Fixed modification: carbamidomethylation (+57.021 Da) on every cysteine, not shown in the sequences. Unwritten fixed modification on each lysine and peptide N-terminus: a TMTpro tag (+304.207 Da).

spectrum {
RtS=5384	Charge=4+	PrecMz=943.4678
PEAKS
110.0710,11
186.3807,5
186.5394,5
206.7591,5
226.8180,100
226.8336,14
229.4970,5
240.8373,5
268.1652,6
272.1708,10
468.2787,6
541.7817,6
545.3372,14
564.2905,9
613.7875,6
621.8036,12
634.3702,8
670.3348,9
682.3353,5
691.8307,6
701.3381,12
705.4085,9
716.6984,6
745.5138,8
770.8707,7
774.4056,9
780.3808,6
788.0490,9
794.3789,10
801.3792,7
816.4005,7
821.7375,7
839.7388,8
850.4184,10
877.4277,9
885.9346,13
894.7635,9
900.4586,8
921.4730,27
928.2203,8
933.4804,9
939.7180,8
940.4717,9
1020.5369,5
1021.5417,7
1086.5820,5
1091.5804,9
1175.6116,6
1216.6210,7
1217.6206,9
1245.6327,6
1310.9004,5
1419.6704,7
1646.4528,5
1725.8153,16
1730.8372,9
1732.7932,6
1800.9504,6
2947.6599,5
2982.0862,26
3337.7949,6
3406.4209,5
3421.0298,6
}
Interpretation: SLEANNGHDGTWIAHPGLADTAM(ox)AVFNDILGSR
Reliability: 90%
Close rivals: none
PTMs: oxidation on M23
Elemental formula: C157[13C]7H253N45[15N]2O53S
Precursor error: -0.6 ppm
Order not fixed by the main ion series: S1-E3, G7-H8, G10-I13, H15-M23, N27-D28, I29-R33
Matched peaks: 110.07 [H immonium]; 268.17 [int PGL]; 545.34 [y5]; 564.29 [b8++]; 621.80 [b9++]; 634.37 [b3]; 691.83 [b11-H2O++]; 705.41 [b4]; 774.41 [y7]; 850.42 [b13++]; 877.43 [b14-NH3++]; 885.93 [b14++]; 921.47 [y8]; 933.48 [b6]; 1020.54 [y9]; 1021.54 [y9 iso1]; 1091.58 [y10]; 1419.67 [y27++]

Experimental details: The digesting enzyme was trypsin. Instrument used: Orbitrap Fusion Lumos.